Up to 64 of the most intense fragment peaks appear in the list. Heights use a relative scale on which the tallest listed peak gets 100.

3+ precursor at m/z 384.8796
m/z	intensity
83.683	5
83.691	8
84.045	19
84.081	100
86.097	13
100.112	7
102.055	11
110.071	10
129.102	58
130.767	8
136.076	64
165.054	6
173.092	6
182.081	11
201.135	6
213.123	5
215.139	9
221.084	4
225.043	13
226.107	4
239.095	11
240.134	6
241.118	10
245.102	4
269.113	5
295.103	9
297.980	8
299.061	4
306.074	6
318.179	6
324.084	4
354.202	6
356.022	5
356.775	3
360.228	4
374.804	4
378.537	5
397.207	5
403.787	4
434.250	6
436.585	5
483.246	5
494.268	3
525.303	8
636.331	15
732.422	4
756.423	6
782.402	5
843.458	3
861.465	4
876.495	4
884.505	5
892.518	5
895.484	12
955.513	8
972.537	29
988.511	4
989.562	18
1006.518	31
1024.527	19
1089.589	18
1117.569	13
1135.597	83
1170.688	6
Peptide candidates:
- KELEQKKSY (prob. 99%)
Mods: none | Molecular formula: C51H85N13O17 | From protein: Prefoldin subunit 1 (PFDN1, O60925) | Protein's organism: Homo sapiens | Measured neutral mass: 1151.617 Da | Order not fixed by the main ion series: E4-Q5
Marked peaks: 84.08 Imm-K-NH3 | 136.08 Imm-Y | 1006.52 y8-H2O | 84.05 Imm-E-H2O | 1024.53 y8 | 636.33 y5-NH3 | 86.10 Imm-L/I | 895.48 y7 | 102.06 Imm-E | 182.08 y1 | 241.12 b2-NH3 | 525.30 y4 | 240.13 b2-H2O | 318.18 y5-H2O++ | 756.42 b6 | 434.25 b7-NH3++ | 354.20 b3-NH3 | 397.21 y3 | 483.25 b4-NH3 | 269.11 y2 | 782.40 y6

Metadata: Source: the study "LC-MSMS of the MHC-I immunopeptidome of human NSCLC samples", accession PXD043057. Species sampled: Homo sapiens. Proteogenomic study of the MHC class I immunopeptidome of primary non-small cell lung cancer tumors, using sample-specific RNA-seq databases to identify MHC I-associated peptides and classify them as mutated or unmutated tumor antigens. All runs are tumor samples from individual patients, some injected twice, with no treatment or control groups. The sample: material: lung tumor tissue; clinical group: non-small cell lung carcinoma; extract: MHC class I immunoprecipitation (W6/32), eluted peptides. Enzyme field: none; sample not digested. The instrument in this experiment was orbitrap.